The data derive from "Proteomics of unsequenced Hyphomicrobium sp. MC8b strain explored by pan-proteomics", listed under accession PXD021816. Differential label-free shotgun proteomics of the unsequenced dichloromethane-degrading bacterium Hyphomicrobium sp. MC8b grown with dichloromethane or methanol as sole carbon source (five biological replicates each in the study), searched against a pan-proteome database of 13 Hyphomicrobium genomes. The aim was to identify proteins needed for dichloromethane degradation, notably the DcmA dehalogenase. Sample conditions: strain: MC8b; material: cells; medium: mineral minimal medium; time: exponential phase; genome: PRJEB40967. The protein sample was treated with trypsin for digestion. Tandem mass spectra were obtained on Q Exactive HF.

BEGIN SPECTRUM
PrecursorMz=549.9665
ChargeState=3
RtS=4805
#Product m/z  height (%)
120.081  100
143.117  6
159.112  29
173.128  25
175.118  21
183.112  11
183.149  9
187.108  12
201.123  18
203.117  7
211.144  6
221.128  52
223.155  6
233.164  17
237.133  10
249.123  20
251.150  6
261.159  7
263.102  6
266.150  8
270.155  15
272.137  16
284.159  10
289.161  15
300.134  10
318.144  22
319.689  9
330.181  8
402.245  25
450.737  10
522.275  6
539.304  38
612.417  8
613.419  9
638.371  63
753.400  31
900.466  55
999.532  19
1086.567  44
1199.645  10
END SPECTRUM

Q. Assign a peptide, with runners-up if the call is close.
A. ISTFLSVFDVHINR, probability 0.99

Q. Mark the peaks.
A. {"immonium F": 120.081, "internal SV-CO": 159.112, "a2": 173.128, "y1": 175.118, "b2-H2O": 183.112, "internal SV": 187.108, "b2": 201.123, "internal TF-CO": 221.128, "internal HI-CO": 223.155, "internal FL-CO": 233.164, "internal VH": 237.133, "internal TF": 249.123, "internal HI": 251.150, "internal FL": 261.159, "internal FD": 263.102, "y4^2+": 270.155, "y2-NH3": 272.137, "b3-H2O": 284.159, "y2": 289.161, "y5^2+": 319.689, "y3": 402.245, "y7^2+": 450.737, "y4-NH3": 522.275, "y4": 539.304, "y5": 638.371, "y6": 753.400, "y7": 900.466, "y8": 999.532, "y9": 1086.567, "y10": 1199.645}

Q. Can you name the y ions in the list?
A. y1, y2, y3, y4, y5, y6, y7, y8, y9 and y10.

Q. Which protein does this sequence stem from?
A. Phosphatidylserine decarboxylase proenzyme (psd, A0A1I7NQ19, Hyphomicrobium facile), residues 102 to 115.

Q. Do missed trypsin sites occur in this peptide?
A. Count: 0.